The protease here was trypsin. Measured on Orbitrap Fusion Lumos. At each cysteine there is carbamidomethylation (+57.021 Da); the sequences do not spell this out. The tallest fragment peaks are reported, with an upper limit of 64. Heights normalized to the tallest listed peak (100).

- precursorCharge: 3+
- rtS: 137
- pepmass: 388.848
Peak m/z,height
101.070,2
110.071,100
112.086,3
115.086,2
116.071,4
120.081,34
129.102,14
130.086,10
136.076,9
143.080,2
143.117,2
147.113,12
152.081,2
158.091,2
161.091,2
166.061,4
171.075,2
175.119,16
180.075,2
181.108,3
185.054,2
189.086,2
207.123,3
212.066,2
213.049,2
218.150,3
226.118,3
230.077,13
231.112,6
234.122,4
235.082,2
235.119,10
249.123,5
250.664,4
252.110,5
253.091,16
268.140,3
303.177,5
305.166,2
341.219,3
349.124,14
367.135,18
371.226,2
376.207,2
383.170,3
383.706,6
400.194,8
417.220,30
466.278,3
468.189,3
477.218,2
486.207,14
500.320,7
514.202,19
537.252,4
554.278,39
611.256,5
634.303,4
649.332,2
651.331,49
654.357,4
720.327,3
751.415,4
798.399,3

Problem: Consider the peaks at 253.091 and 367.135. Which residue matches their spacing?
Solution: The observed gap, 114.044, agrees with the residue mass of asparagine (N), 114.043.

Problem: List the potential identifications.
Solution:
* HDNFPHNQR	99%

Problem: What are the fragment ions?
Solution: 101.070 Imm-Q; 110.071 Imm-H; 112.086 Imm-R-NH3; 120.081 Imm-F; 158.091 y1-NH3; 175.119 y1; 207.123 internal PH-CO; 230.077 internal DN; 235.082 b2-H2O; 235.119 internal PH; 252.110 internal HN; 253.091 b2; 303.177 y2; 349.124 b3-H2O; 367.135 b3; 383.170 p-NH3 3+; 400.194 y3-NH3; 417.220 y3; 477.218 internal PHNQ; 486.207 a4; 514.202 b4; 537.252 y4-NH3; 554.278 y4; 611.256 b5; 634.303 y5-NH3; 651.331 y5; 798.399 y6

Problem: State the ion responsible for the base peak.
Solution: Assignment for m/z 110.071: Imm-H, i.e. the immonium ion of histidine.

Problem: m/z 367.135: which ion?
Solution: The signal at m/z 367.135 is annotated b3: the first 3 residues (HDN), charge 1+.